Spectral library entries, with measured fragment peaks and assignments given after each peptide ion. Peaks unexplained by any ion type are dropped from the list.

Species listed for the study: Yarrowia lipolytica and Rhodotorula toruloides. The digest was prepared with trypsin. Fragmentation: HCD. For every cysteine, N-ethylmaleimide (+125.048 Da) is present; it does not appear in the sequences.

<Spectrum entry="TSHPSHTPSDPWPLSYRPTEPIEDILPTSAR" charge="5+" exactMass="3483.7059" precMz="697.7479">
<mz_array>159.090 175.118 183.148 201.122 211.143 256.143 266.147 284.138 322.689 326.144 333.186 434.235 455.212 513.275 514.261 524.227 531.287 572.754 644.371 656.787 665.792 714.320 748.341 757.451 758.690 759.024 770.861 791.038 872.477 910.094 910.425 973.957 1001.518 1047.446 1137.529 1138.033 1330.576 1364.634 1365.136</mz_array>
<intensity_array>5.4 3.7 4.8 3.7 2.9 3.5 17.5 3.4 2.5 3.5 2.8 6.7 11.2 2.9 4.3 8.8 100.0 6.8 17.9 3.5 17.8 4.5 3.6 2.4 10.1 19.2 3.3 4.3 5.0 5.1 14.1 2.8 5.6 13.9 10.2 17.9 12.9 10.6 21.8</intensity_array>
<ann>"imm. W" "y1" "internal PL-CO" "internal LS" "internal PL" "internal PW-CO" "y5++" "internal PW" "y6++" "b3" "y3" "y4" "internal PIED" "y5-H2O" "y5-NH3" "b10++" "y5" "b11++" "y6" "b12-H2O++" "b12++" "b13++" "b7" "y7" "b20+++" "b20+++ isotope" "b14++" "b21+++" "y8" "b24+++" "b24+++ isotope" "b17++" "y9" "b10" "b20++" "b20++ isotope" "b12" "b24++" "b24++ isotope"</ann>
</Spectrum>
Confidence: confident

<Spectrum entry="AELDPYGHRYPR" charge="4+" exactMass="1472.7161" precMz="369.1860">
<mz_array>110.070 112.086 136.075 173.091 175.118 201.086 201.122 229.117 233.128 261.123 272.170 296.169 349.182 356.187 364.700 384.698 387.524 393.211 429.196 435.235 466.230 474.743 514.757 523.269 526.247 571.775 572.272 574.310 580.783 611.306 711.372 768.388 931.448</mz_array>
<intensity_array>1.9 1.5 13.2 16.3 5.8 9.5 5.6 3.1 5.8 1.2 3.2 1.4 24.3 2.7 4.9 5.8 1.4 37.4 1.3 3.4 4.8 40.3 9.2 100.0 1.5 1.3 1.4 4.2 10.3 1.3 1.2 5.2 3.0</intensity_array>
<ann>"imm. H" "imm. R-NH3" "imm. Y" "a2" "y1" "b2" "internal LD-CO" "internal LD" "internal PY-CO" "internal PY" "y2" "y4++" "y8+++" "y5-NH3++" "y5++" "y6-NH3++" "y9+++" "y6++" "b4" "y3" "y7-NH3++" "y7++" "y8-NH3++" "y8++" "b5" "y9-H2O++" "y9-NH3++" "y4-NH3" "y9++" "internal PYGHR" "y5-NH3" "y6-NH3" "y7-NH3"</ann>
</Spectrum>
Confidence: confident

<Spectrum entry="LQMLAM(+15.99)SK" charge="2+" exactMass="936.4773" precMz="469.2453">
<mz_array>129.101 130.086 147.112 225.122 234.144 242.148 381.177 403.698 452.219 460.732 565.300 632.343 696.341 807.375</mz_array>
<intensity_array>23.5 12.5 11.4 17.2 14.4 53.4 13.1 29.6 28.4 12.5 37.5 50.4 100.0 16.7</intensity_array>
<ann>"y1-H2O" "y1-NH3" "y1" "b2-NH3" "y2" "b2" "y3" "y7-H2O++" "y4" "precursor-NH3++" "y5" "y6-CH4SO" "y6" "y7-NH3"</ann>
</Spectrum>
Confidence: confident

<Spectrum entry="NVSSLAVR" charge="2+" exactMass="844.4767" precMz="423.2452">
<mz_array>175.119 186.124 214.119 257.162 274.188 283.140 328.198 345.225 359.192 414.732 458.310 545.341 614.361 632.373 731.440</mz_array>
<intensity_array>8.9 60.7 11.3 1.2 1.9 1.3 2.4 6.5 2.1 1.4 3.9 12.8 2.5 100.0 2.0</intensity_array>
<ann>"y1" "a2" "b2" "y2-NH3" "y2" "b3-H2O" "y3-NH3" "y3" "internal SSLA" "precursor-NH3++" "y4" "y5" "y6-H2O" "y6" "y7"</ann>
</Spectrum>
Confidence: confident